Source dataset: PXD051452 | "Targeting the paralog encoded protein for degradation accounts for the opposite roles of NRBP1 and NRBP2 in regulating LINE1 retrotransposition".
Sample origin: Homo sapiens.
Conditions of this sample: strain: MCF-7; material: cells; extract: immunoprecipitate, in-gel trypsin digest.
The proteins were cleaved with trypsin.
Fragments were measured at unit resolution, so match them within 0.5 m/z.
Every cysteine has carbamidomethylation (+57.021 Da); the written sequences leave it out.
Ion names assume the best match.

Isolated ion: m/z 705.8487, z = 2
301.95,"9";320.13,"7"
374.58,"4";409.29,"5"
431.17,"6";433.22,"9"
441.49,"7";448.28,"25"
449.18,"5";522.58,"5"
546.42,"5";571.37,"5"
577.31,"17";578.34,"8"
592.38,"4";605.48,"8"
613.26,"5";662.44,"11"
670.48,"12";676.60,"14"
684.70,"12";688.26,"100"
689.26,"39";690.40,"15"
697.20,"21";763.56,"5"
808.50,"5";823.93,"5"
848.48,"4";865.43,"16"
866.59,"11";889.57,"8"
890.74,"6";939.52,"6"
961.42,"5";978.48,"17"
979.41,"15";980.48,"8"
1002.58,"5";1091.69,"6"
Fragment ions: 320.13 = b2, 409.29 = y3, 433.22 = b3, 808.50 = y7, 848.48 = y8-NH3, 865.43 = y8, 889.57 = b8, 961.42 = y9-NH3, 978.48 = y9, 1002.58 = b9, 1091.69 = y10
Match: [Acetyl]-YNILGTNAIM[Oxidation]DK (85%)
Modifications: acetylation on the N-terminus and oxidation on M10
Chemical formula: C61H99N15O21S
Calculated monoisotopic mass: 1409.6861 Da
Precursor error: -2.3 ppm
Measured neutral mass: 1409.683 Da
Order taken from the database: Y1-N2, T6-A8, M10-K12